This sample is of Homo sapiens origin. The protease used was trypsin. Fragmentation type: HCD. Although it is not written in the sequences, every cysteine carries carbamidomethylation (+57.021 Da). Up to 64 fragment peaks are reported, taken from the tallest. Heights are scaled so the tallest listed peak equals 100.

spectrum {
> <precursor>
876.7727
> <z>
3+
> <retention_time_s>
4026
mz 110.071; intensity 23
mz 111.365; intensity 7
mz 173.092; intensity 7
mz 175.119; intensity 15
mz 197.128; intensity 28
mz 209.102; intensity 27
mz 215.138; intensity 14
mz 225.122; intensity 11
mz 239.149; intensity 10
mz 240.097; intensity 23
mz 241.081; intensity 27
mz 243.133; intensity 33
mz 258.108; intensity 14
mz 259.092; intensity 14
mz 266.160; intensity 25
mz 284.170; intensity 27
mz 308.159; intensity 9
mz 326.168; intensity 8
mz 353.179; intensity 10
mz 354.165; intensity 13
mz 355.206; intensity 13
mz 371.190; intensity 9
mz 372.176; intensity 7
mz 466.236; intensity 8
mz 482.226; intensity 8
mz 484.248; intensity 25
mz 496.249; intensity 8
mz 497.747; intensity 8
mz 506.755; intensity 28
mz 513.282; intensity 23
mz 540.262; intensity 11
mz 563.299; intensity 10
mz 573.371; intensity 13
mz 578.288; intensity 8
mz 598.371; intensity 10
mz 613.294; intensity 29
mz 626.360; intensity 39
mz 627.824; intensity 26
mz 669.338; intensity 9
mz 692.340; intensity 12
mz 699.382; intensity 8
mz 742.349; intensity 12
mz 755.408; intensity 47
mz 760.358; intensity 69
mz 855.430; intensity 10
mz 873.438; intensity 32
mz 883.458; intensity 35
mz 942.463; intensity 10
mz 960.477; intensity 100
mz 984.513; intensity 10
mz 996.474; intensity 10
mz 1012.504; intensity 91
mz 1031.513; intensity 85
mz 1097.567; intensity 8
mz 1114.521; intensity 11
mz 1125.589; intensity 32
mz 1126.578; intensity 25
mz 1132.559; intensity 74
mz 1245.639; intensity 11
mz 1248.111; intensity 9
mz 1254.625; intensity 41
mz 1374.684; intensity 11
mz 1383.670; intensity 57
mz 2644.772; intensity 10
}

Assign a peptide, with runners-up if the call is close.
VREQLEQELEELTASLFEEAHK, probability 0.99

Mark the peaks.
imm H = 110.071; internal TA = 173.092; internal LT-H2O = 197.128; internal AH = 209.102; internal LT = 215.138; internal LE-H2O = 225.122; b2-NH3 = 239.149; internal EQ-H2O = 240.097; internal EE-H2O = 241.081; internal LE = 243.133; internal EQ = 258.108; internal EE = 259.092; y2-H2O = 266.160; y2 = 284.170; internal EQL-H2O = 353.179; y3 = 355.206; internal EQL = 371.190; y6-NH3 2+ = 372.176; y4-H2O = 466.236; y4 = 484.248; b4-NH3 = 496.249; b8-H2O 2+ = 497.747; b8 2+ = 506.755; b4 = 513.282; b9 2+ = 563.299; y5 = 613.294; b5 = 626.360; b10 2+ = 627.824; b11 2+ = 692.340; y6-H2O = 742.349; b6 = 755.408; y6 = 760.358; y7-H2O = 855.430; y7 = 873.438; b7 = 883.458; y8-H2O = 942.463; y8 = 960.477; a8 = 984.513; b8 = 1012.504; y9 = 1031.513; b9 = 1125.589; y10 = 1132.559; y11 = 1245.639; b10 = 1254.625; y12 = 1374.684; b11 = 1383.670

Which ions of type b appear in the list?
b4, b5, b6, b7, b8, b9, b10 and b11.

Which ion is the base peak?
m/z 960.477 = y8; the last 8 residues (SLFEEAHK), charge 1+.

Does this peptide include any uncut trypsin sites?
Number missed: 1, directly after R2.

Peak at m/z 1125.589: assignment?
Ion b9 is the peak at m/z 1125.589: the first 9 residues (VREQLEQEL), charge 1+.